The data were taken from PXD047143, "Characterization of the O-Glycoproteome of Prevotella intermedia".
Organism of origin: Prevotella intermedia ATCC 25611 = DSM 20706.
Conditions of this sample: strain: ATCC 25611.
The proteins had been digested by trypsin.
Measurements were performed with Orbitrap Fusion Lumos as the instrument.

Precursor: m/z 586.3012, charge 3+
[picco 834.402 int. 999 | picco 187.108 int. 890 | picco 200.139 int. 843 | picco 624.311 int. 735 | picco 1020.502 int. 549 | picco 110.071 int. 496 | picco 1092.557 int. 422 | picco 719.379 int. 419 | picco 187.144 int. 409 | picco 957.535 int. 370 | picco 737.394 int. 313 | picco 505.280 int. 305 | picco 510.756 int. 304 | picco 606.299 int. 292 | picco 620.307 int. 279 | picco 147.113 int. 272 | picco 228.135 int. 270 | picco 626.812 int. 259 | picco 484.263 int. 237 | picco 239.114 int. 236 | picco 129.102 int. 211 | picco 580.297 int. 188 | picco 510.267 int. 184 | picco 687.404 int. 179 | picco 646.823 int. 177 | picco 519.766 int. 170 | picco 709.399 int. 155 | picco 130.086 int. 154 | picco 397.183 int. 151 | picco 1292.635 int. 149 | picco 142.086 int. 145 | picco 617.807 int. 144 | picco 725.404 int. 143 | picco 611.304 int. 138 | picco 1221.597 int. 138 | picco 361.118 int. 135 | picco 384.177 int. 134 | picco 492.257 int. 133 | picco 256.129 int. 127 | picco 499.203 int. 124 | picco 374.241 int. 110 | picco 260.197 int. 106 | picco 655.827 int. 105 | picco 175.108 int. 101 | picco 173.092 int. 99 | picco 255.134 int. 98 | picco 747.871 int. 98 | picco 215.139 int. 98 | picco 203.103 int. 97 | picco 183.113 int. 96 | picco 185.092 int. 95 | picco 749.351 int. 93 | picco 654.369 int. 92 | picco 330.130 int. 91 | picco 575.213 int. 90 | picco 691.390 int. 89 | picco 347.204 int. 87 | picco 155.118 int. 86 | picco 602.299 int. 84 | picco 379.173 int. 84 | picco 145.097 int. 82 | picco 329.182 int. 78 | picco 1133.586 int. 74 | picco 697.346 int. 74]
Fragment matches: [(834.402, "y7"), (200.139, "int LN-CO"), (624.311, "b6"), (1020.502, "y8"), (110.071, "Imm-H"), (719.379, "y6"), (187.144, "int TL-CO"), (737.394, "b7"), (505.280, "y4"), (510.756, "y8^2"), (606.299, "b6-H2O"), (620.307, "y5"), (147.113, "y1"), (228.135, "int LN"), (626.812, "b11^2"), (239.114, "b2"), (129.102, "y1-H2O"), (580.297, "p-H2O^3"), (510.267, "b5"), (519.766, "b9^2"), (709.399, "a7"), (130.086, "y1-NH3"), (397.183, "b4"), (617.807, "b11-H2O^2"), (361.118, "int DMN"), (492.257, "b5-H2O"), (374.241, "y3"), (260.197, "y2"), (215.139, "int TL"), (749.351, "b13^2"), (330.130, "int DVD"), (602.299, "y5-H2O"), (379.173, "b4-H2O"), (329.182, "int TLN"), (1133.586, "y9")]
Peptide matches:
#1 HTGTLNIK[Carboxymethyl]DVDMNIK, probability 0.75
Precursor neutral mass: 1755.882 Da